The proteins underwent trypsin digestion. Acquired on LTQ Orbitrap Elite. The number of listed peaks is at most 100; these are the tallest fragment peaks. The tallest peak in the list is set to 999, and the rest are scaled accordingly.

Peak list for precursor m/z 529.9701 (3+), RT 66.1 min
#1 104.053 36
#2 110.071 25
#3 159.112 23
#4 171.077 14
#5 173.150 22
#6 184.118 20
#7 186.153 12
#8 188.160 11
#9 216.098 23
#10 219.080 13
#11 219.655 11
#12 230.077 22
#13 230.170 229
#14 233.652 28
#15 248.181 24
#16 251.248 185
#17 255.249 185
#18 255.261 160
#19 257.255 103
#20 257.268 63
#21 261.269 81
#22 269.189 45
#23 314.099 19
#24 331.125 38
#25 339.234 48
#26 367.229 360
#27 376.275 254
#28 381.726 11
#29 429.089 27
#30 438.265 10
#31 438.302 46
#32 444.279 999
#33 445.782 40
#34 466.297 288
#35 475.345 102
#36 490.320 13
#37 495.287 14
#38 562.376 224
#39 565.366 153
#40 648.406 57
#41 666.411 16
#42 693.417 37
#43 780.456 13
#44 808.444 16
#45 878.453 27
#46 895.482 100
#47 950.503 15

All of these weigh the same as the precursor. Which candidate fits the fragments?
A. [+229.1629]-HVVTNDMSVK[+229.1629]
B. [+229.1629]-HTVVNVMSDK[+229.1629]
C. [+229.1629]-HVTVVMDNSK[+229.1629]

Pick A, [+229.1629]-HVVTNDMSVK[+229.1629].

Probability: 99%
Labelled peaks: 104.053 is imm M, 110.071 is imm H, 184.118 is b1^2, 216.098 is internal-TN, 219.080 is internal-MS, 230.077 is internal-ND, 230.170 is tag ion, 233.652 is b2^2, 331.125 is internal-TND, 339.234 is a1, 367.229 is b1, 376.275 is y1, 381.726 is b5-H2O^2, 438.302 is a2, 466.297 is b2, 475.345 is y2, 562.376 is y3, 565.366 is b3, 648.406 is b4-H2O, 666.411 is b4, 693.417 is y4, 780.456 is b5, 808.444 is y5, 878.453 is b6-NH3, 895.482 is b6